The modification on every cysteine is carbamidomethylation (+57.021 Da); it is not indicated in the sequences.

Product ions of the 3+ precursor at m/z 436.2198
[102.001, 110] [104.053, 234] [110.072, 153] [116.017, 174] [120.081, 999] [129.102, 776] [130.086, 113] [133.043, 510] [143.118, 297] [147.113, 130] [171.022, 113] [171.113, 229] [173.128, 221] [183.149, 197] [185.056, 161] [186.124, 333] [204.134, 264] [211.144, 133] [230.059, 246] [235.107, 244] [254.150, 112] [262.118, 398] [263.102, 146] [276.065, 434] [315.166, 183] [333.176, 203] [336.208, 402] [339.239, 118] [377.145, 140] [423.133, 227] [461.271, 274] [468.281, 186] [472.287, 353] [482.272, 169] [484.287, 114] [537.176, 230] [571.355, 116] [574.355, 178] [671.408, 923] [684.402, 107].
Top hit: CDFNVPLKEGK (0.99)
Mods: only the fixed ones; Share of listed intensity explained: 73%; Bonds covered: 9 of 10; Protein match: Phosphoglycerate kinase (pgk, C7GDN2); Position in protein: 22-32; Order not shown by the fragments: C1-D2
Fragment assignments: 120.08 F immonium, 129.10 y1-H2O, 130.09 y1-NH3, 133.04 a1, 147.11 y1, 183.15 int(PL-CO), 186.12 y2-H2O, 204.13 y2, 211.14 int(PL), 235.11 int(DF-CO), 262.12 int(FN), 263.10 int(DF), 276.07 b2, 315.17 y3-H2O, 333.18 y3, 336.21 y6 2+, 339.24 int(PLK), 377.15 int(DFN), 423.13 b3, 461.27 y4, 468.28 int(PLKE), 537.18 b4, 574.36 y5, 671.41 y6

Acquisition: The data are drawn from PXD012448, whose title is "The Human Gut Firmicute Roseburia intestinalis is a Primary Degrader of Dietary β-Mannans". organism=Roseburia intestinalis L1-82. Mid-exponential cultures; bead-beating lysis, TCA precipitation, SDS-PAGE cut into five slices, in-gel tryptic digestion, C18 ZipTip desalting; nanoLC-MS/MS on Q Exactive; MaxQuant label-free quantification. Sample details: strain: L1-82; genome: PRJNA30005; medium: YCFA with 0.5% glucose; time: mid-exponential phase. The proteins had been digested by trypsin. These are HCD spectra acquired on Q Exactive.